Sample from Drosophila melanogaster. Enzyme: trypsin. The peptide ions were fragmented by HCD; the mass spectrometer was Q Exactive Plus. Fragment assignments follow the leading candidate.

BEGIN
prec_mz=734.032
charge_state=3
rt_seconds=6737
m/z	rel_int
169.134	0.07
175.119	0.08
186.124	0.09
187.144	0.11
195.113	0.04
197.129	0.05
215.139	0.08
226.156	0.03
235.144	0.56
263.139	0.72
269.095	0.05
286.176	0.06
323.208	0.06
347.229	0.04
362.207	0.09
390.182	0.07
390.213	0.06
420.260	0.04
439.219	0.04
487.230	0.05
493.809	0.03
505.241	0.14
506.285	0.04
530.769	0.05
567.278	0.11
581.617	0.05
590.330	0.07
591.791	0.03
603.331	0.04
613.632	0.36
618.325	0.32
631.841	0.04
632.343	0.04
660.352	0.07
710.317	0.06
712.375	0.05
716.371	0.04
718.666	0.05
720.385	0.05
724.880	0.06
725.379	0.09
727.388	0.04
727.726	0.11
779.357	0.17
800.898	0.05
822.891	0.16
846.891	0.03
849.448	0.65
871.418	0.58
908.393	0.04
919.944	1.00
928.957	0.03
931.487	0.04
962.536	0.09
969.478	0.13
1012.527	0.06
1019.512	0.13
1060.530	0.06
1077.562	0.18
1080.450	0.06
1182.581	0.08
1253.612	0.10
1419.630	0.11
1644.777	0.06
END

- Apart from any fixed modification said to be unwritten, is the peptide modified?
  The answer is no.

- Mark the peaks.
  y17^2 919.944
b2 263.139
y16^2 871.418
a2 235.144
y17^3 613.632
y7 779.357
y15^2 822.891
y18^2 969.478
y13 1419.630
y5 567.278
b3 362.207
y7^2 390.182
VP-CO internal 169.134
PPK internal 323.208
y13^2 710.317
y10 1080.450
y15 1644.777
VP internal 197.129
PPPK internal 420.260
y3 439.219
y8 908.393
PP internal 195.113
PK internal 226.156

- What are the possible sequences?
  YVVPPPKPLEGDEPDGAYEK
Probability correct: 0.99
Probably co-isolated: FGGKDIPNGSFSIK/2 at m/z 733.89, with y3 347.229, b4 390.213, b5 505.241, b6 618.325, y8 849.448, y9 962.536, y10 1077.562